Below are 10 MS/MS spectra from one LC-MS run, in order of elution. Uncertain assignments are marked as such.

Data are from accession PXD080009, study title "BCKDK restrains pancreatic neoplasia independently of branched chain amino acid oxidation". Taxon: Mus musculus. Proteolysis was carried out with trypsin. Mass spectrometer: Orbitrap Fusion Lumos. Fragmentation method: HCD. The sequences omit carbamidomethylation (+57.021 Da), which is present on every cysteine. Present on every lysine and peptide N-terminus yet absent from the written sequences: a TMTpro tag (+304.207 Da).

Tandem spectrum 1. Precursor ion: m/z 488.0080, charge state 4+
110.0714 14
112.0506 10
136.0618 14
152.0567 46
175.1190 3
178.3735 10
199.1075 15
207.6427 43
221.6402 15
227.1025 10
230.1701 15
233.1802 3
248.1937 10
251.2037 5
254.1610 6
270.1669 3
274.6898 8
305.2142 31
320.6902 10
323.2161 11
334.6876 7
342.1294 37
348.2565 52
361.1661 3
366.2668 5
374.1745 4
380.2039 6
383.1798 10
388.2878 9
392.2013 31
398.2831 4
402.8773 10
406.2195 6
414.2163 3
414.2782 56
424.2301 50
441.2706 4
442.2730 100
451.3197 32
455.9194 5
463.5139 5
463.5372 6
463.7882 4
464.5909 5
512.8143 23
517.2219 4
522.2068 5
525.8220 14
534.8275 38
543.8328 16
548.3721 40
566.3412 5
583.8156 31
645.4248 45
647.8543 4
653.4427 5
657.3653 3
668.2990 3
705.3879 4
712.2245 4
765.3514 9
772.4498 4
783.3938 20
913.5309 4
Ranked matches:
1) HPEDPRTS(ph)PPK | 0.90
2) HPEDPRT(ph)SPPK | 0.10
Too few site-determining ions to place the modification firmly.
Order not shown by the fragments: P5-S8
Fragment assignments for the leading candidate: 442.2730 (b1), 414.2782 (a1), 645.4248 (y3), 548.3721 (y2), 534.8275 (y7-H3PO4++), 342.1294 (internal PED), 451.3197 (y1), 392.2013 (b4++), 583.8156 (y7++), 305.2142 (intact tag), 783.3938 (b4), 221.6402 (b1++), 199.1075 (internal PE-CO), 110.0714 (imm H), 323.2161 (y3++), 227.1025 (internal PE), 274.6898 (y2++), 334.6876 (b3++), 254.1610 (internal PR), 463.5139 (p-H3PO4++++), 522.2068 (internal PRTS(ph)), 705.3879 (y10-H3PO4++), 270.1669 (b2++)

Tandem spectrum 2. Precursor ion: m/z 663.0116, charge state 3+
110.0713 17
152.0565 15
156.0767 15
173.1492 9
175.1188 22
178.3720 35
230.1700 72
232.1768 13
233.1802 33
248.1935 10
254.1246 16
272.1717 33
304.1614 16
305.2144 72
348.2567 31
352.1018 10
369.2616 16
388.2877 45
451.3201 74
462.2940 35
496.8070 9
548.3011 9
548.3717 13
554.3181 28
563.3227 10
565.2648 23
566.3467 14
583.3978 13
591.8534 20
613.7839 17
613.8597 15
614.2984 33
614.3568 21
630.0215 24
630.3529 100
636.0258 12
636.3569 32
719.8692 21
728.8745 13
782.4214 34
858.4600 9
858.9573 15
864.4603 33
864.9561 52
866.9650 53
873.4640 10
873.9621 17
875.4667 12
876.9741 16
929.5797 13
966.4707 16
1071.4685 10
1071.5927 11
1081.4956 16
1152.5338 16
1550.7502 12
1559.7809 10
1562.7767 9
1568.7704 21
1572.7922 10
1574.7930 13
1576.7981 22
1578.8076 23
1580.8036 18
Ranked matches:
1) KADS(ph)DSEDK | 0.99
Order not shown by the fragments: A2-D3, S4-D5, S6-E7
Fragment assignments: 630.3529 (p-H3PO4+++), 451.3201 (y1), 305.2144 (intact tag), 462.2940 (b3++), 782.4214 (y4), 554.3181 (b5-H3PO4++), 719.8692 (b8-H3PO4++), 1081.4956 (y7-H3PO4), 1152.5338 (y8-H3PO4), 369.2616 (b1++), 966.4707 (y6-H3PO4), 566.3467 (y2), 496.8070 (b4-H3PO4++)

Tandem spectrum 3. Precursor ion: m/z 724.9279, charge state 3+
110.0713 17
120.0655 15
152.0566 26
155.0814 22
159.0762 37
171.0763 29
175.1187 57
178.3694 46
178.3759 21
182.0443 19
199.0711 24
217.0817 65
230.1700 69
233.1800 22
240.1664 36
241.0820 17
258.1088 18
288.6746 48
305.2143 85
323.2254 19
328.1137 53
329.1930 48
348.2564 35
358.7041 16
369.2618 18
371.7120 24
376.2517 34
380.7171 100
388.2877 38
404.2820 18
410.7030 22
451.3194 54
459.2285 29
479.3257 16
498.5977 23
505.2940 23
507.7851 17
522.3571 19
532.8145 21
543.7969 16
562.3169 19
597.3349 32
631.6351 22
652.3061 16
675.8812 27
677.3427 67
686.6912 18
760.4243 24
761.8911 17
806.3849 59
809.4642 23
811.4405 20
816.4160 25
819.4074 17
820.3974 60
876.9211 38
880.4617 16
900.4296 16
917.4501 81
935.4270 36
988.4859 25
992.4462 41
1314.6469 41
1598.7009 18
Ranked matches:
1) AEGDEEGPS(ph)GAS(ph)EEEDT | 0.85
2) AEGDEEGPSGAS(ph)EEEDT(ph) | 0.10
Too few site-determining ions to place the modification firmly.
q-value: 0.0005
Order not shown by the fragments: P8-D16
Fragment assignments for the leading candidate: 305.2143 (intact tag), 677.3427 (b4), 217.0817 (y2-H2O), 806.3849 (b5), 992.4462 (b7), 935.4270 (b6), 348.2564 (a1), 376.2517 (b1), 505.2940 (b2), 562.3169 (b3), 120.0655 (y1)

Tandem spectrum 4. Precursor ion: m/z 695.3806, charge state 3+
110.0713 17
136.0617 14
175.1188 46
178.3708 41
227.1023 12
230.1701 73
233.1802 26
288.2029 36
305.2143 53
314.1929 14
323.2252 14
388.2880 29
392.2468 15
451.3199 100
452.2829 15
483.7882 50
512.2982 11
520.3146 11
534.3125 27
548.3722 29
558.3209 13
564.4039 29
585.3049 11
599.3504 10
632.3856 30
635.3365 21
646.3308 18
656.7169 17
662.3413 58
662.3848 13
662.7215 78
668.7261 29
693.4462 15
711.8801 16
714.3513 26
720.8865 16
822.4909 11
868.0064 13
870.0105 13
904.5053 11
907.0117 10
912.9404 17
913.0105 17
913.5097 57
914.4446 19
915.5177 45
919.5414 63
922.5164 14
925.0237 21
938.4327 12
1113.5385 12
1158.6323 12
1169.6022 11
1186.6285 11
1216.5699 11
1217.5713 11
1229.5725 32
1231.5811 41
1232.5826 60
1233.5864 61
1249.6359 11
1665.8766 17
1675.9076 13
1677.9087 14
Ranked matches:
1) KCS(ph)TPEEIK | 0.90
2) KCST(ph)PEEIK | 0.10
Too few site-determining ions to place the modification firmly.
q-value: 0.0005
Order not shown by the fragments: K1-T4
Fragment assignments for the leading candidate: 451.3199 (y1), 662.7215 (p-H3PO4+++), 919.5414 (y5), 305.2143 (intact tag), 483.7882 (b3-H3PO4++), 564.4039 (y2), 534.3125 (b4-H3PO4++), 711.8801 (b7-H3PO4++), 693.4462 (y3), 822.4909 (y4), 1249.6359 (y8-H3PO4)

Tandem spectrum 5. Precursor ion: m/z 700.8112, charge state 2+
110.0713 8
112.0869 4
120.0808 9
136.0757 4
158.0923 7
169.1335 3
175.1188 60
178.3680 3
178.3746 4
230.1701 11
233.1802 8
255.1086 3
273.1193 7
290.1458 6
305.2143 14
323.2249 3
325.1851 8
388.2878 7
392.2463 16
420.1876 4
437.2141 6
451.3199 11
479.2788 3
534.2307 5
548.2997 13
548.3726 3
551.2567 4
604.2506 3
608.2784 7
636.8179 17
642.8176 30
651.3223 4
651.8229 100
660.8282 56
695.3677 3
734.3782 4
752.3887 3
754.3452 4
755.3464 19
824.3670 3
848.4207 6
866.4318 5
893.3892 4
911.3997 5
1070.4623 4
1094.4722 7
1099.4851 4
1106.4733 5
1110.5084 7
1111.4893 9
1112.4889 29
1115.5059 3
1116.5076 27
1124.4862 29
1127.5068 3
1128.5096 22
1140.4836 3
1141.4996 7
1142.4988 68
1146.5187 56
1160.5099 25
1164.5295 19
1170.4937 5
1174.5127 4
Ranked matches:
1) SSS(ph)FGNFDR | 0.98
Order not shown by the fragments: none
Fragment assignments: 651.8229 (p-H3PO4++), 175.1188 (y1), 755.3464 (y6), 392.2463 (b1), 305.2143 (intact tag), 548.2997 (b3-H3PO4), 120.0808 (imm F), 273.1193 (y2-NH3), 608.2784 (y5), 158.0923 (y1-NH3), 437.2141 (y3), 290.1458 (y2), 866.4318 (b6-H3PO4), 911.3997 (y8-H3PO4), 534.2307 (y4-NH3), 112.0869 (imm R-NH3), 420.1876 (y3-NH3), 551.2567 (y4), 479.2788 (b2), 824.3670 (y7-H3PO4), 752.3887 (b5-H3PO4), 695.3677 (b4-H3PO4)

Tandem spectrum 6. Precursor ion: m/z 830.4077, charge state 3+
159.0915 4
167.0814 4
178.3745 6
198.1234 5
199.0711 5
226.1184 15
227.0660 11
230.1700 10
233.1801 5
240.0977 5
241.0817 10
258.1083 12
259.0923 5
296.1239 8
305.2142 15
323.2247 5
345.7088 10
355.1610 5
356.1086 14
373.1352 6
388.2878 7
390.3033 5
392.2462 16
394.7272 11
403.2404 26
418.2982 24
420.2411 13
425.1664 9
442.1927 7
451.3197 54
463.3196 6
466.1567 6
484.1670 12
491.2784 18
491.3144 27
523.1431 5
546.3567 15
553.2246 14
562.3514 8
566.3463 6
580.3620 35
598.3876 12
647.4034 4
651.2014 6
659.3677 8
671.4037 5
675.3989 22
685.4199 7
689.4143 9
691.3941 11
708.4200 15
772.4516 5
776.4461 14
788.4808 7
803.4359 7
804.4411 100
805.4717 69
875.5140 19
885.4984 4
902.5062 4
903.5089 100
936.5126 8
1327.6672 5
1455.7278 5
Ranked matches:
1) LQEEVPS(ph)EEQMPQEK | 0.99
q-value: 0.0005
Order not shown by the fragments: P6-Q10
Fragment assignments: 903.5089 (b5), 804.4411 (b4), 805.4717 (y4), 451.3197 (y1), 580.3620 (y2), 403.2404 (y4++), 418.2982 (b1), 675.3989 (b3), 875.5140 (a5), 708.4200 (y3), 226.1184 (internal PQ), 305.2142 (intact tag), 546.3567 (b2), 776.4461 (a4), 258.1083 (internal QE), 691.3941 (y3-NH3), 394.7272 (y4-NH3++), 345.7088 (y3-H2O++), 241.0817 (internal EE-H2O), 936.5126 (y5), 562.3514 (y2-H2O), 651.2014 (internal PS(ph)EEQ), 390.3033 (a1), 259.0923 (internal EE), 240.0977 (internal QE-H2O), 355.1610 (internal PQE), 1455.7278 (b10-H3PO4), 198.1234 (internal PQ-CO), 1327.6672 (b9-H3PO4), 523.1431 (internal PS(ph)EE), 647.4034 (a3), 885.4984 (b5-H2O)

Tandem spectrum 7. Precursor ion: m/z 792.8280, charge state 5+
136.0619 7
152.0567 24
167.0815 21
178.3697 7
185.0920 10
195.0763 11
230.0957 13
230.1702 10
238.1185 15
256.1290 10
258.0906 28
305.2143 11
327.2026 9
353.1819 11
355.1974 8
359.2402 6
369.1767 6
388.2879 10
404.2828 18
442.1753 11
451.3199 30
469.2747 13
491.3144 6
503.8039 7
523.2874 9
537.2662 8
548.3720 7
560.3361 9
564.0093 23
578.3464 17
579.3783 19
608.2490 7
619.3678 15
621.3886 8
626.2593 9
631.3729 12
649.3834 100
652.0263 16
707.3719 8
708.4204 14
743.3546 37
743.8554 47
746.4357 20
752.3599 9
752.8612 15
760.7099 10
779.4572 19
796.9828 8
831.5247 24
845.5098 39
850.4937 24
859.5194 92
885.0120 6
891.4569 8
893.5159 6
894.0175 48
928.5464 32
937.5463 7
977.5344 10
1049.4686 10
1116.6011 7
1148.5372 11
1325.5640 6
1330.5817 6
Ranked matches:
1) VSSAPIPCPSPSPAPSAVPS(ph)PPKNVAAEQK | 0.90
2) VSSAPIPCPS(ph)PSPAPSAVPSPPKNVAAEQK | 0.05
Too few site-determining ions to place the modification firmly.
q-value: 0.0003
Order not shown by the fragments: P7-C8, P9-V18, P19-S20, P22-V25
Fragment assignments for the leading candidate: 649.3834 (b4), 859.5194 (b6), 845.5098 (y10++), 928.5464 (y12-H3PO4++), 451.3199 (y1), 258.0906 (internal PC), 850.4937 (y5), 831.5247 (a6), 564.0093 (y10+++), 167.0815 (internal PS-H2O), 746.4357 (b5), 579.3783 (y2), 779.4572 (y4), 404.2828 (b1), 578.3464 (b3), 652.0263 (y12+++), 238.1185 (internal SAP-H2O), 708.4204 (y3), 230.0957 (internal PC-CO), 631.3729 (b4-H2O), 442.1753 (internal PCPS), 353.1819 (internal PSPA), 305.2143 (intact tag), 185.0920 (internal PS), 256.1290 (internal SAP), 977.5344 (y12++), 523.2874 (internal PAPSAV), 560.3361 (b3-H2O), 626.2593 (internal PCPSPS), 621.3886 (a4), 537.2662 (internal PSPSPA), 355.1974 (internal PSAV), 796.9828 (y9++), 1116.6011 (b8), 369.1767 (internal PSPS), 491.3144 (b2)

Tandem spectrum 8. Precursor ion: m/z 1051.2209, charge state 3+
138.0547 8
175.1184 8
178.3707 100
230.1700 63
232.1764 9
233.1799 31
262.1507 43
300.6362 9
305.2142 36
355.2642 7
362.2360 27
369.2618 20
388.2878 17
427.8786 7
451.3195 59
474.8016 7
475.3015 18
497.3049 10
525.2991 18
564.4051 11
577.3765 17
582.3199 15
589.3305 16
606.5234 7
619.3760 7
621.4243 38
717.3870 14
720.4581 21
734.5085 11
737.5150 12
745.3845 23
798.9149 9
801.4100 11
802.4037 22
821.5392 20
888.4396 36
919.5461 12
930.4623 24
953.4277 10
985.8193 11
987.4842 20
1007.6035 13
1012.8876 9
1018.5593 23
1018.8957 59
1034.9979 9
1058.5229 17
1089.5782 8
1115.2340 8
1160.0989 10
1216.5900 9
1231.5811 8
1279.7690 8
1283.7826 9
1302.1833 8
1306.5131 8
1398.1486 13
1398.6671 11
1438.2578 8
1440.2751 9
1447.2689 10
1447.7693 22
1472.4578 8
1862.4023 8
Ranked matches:
1) GYGYGQGAGTLS(ph)TDKGESLGIK | 0.70
2) GYGYGQGAGTLST(ph)DKGESLGIK | 0.25
Too few site-determining ions to place the modification firmly.
Fragment assignments for the leading candidate: 451.3195 (y1), 1018.8957 (p-H3PO4+++ isotope), 621.4243 (y3), 305.2142 (intact tag), 362.2360 (b1), 930.4623 (b6), 745.3845 (b4), 1018.5593 (p-H3PO4+++), 802.4037 (b5), 720.4581 (y8++), 987.4842 (b7), 821.5392 (y5), 525.2991 (b2), 1058.5229 (b8), 582.3199 (b3), 717.3870 (a4), 1007.6035 (y7), 919.5461 (y12-H3PO4++), 734.5085 (y4), 564.4051 (y2), 497.3049 (a2), 1216.5900 (b10), 1302.1833 (b21-H3PO4++), 619.3760 (internal KGE)

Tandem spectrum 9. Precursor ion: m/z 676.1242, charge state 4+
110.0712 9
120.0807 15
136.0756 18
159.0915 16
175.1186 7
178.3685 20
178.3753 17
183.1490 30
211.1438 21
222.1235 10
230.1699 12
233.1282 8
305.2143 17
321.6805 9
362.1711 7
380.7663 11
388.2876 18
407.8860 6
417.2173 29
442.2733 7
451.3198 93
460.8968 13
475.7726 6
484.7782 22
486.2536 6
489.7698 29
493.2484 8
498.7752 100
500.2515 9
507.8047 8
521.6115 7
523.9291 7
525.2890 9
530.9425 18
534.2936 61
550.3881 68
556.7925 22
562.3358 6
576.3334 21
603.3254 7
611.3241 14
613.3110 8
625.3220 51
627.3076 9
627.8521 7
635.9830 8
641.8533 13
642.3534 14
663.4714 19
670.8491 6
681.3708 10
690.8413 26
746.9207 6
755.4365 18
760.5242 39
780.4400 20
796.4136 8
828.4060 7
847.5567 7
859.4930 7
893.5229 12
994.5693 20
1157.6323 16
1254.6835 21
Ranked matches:
1) RSS(ph)QGVLHMPLYTSPIVK | 0.55
2) RS(ph)SQGVLHMPLYTSPIVK | 0.45
Too few site-determining ions to place the modification firmly.
Fragment assignments for the leading candidate: 451.3198 (y1), 550.3881 (y2), 625.3220 (b8++), 760.5242 (y4), 183.1490 (internal PL-CO), 417.2173 (b8+++), 690.8413 (b9++), 556.7925 (b7++), 211.1438 (internal PL), 576.3334 (b8-H3PO4++), 663.4714 (y3), 136.0756 (imm Y), 530.9425 (b11+++), 305.2143 (intact tag), 642.3534 (b9-H3PO4++ isotope), 641.8533 (b9-H3PO4++), 460.8968 (b9+++), 380.7663 (y4++), 500.2515 (b6++), 110.0712 (imm H), 507.8047 (b7-H3PO4++), 493.2484 (b10+++), 847.5567 (y5), 746.9207 (b11-H3PO4++)

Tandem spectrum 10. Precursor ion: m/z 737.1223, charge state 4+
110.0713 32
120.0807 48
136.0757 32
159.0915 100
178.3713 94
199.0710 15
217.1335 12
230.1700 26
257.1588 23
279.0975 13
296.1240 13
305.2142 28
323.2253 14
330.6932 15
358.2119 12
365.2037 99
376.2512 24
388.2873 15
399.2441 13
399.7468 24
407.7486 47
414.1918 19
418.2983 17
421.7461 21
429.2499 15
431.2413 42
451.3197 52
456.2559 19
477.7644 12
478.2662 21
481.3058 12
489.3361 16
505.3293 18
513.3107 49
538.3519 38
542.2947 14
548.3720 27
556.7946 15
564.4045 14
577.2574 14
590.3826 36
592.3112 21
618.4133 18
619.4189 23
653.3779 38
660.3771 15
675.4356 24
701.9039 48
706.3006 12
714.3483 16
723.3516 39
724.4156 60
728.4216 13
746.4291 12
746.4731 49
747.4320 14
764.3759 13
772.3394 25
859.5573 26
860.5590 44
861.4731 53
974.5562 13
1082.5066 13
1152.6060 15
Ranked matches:
1) AHFS(ph)ISNSAEDPFIAIHADSK | 0.99
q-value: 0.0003
Order not shown by the fragments: I5-D11, P12-A15
Fragment assignments: 365.2037 (b4-H3PO4++), 724.4156 (y4), 861.4731 (y5), 451.3197 (y1), 513.3107 (b2), 120.0807 (imm F), 701.9039 (y10++), 431.2413 (y5++), 723.3516 (b11-H3PO4++), 538.3519 (y2), 653.3779 (y3), 110.0713 (imm H), 305.2142 (intact tag), 772.3394 (b11++), 376.2512 (b1), 257.1588 (b2++), 421.7461 (b5-H3PO4++), 414.1918 (b4++), 429.2499 (internal PFIA), 330.6932 (b3++), 660.3771 (b3), 974.5562 (y6), 358.2119 (internal PFI)